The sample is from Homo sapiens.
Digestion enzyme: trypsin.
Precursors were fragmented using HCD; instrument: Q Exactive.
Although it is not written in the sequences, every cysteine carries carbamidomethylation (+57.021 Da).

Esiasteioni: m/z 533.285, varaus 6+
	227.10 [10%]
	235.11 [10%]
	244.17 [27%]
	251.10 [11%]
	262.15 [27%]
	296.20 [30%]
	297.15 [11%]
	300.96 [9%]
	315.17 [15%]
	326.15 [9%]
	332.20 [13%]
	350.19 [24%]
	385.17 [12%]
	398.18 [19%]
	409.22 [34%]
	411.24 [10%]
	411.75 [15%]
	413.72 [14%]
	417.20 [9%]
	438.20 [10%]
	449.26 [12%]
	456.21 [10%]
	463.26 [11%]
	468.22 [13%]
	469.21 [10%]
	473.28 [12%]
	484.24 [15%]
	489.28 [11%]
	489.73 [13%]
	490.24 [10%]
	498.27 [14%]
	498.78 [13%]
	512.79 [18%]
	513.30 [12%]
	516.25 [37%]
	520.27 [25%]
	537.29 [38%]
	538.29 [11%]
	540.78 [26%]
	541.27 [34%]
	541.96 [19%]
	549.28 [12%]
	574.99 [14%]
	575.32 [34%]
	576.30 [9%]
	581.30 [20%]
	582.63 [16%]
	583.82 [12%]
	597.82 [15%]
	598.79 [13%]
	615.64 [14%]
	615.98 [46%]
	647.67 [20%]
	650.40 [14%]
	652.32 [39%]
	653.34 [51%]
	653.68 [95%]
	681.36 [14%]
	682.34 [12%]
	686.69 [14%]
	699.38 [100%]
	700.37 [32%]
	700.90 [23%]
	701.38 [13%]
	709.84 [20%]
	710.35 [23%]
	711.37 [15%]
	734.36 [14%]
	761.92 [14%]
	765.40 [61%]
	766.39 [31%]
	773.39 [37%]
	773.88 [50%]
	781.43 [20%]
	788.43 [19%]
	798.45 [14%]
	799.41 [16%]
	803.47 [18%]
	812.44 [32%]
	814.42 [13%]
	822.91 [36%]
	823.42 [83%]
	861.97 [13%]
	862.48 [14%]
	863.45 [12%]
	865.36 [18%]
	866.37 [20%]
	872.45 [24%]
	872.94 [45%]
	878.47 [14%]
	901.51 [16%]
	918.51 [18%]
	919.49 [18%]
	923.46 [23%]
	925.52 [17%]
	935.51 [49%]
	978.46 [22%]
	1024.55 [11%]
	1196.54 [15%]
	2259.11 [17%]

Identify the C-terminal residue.
Lysine (K)

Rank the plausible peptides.
AFLMQHAPANDYLVTSHIHLHVPEGATPK - 0.99

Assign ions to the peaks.
699.38	y7
935.51	y9
541.27	b10(2+)
812.44	y15(2+)
244.17	y2
520.27	int FLMQ
350.19	y10(3+)
710.35	b6-18
541.96	y15(3+)
918.51	y17(2+)
799.41	y22(3+)
1196.54	b11
484.24	b9(2+)
798.45	y8
761.92	y14(2+)
681.36	y7-18
574.99	y16(3+)
598.79	b11(2+)
332.20	b3
861.97	y16(2+)
473.28	y5
682.34	y7-17
456.21	int PEGAT